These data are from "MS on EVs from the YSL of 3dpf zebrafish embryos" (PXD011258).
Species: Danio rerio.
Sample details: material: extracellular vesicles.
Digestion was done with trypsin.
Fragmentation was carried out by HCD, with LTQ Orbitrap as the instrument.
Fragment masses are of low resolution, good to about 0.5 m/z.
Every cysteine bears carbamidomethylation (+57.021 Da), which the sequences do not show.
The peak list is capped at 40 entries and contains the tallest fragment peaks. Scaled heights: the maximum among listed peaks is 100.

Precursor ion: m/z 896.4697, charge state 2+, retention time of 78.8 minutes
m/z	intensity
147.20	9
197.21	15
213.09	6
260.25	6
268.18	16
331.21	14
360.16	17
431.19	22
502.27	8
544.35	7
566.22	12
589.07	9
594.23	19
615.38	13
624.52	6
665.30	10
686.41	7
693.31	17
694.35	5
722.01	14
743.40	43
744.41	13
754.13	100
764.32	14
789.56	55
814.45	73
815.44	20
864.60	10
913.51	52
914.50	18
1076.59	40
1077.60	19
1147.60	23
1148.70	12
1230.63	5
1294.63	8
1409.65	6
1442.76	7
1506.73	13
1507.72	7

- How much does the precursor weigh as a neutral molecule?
  With 1.00728 as the proton mass, (m/z − 1.00728) × 2 = 1790.925 Da.

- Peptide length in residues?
  18 amino acid residues.

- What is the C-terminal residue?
  K, lysine.

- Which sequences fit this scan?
  - ITAPDM[+15.9949]AYVAGAANVAIK [99%]

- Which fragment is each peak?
    147.20 y1
  197.21 b2-H2O
  260.25 y2
  268.18 b3-H2O
  331.21 y3
  544.35 y5
  615.38 y6
  686.41 y7
  743.40 y8
  744.41 y8 M+1
  754.13 y15++
  789.56 y16++
  814.45 y9
  815.44 y9 M+1
  913.51 y10
  914.50 y10 M+1
  1076.59 y11
  1077.60 y11 M+1
  1147.60 y12
  1148.70 y12 M+1
  1230.63 b13-H2O
  1294.63 y13
  1409.65 y14
  1506.73 y15
  1507.72 y15 M+1

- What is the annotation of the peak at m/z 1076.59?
  The peak at m/z 1076.59 is assigned to y11, which represents the last 11 residues (YVAGAANVAIK), charge 1+.

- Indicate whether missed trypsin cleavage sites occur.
  No missed cleavages.

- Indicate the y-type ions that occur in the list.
  y1, y2, y3, y5, y6, y7, y8, y9, y10, y11, y12, y13, y14, y15 and y16.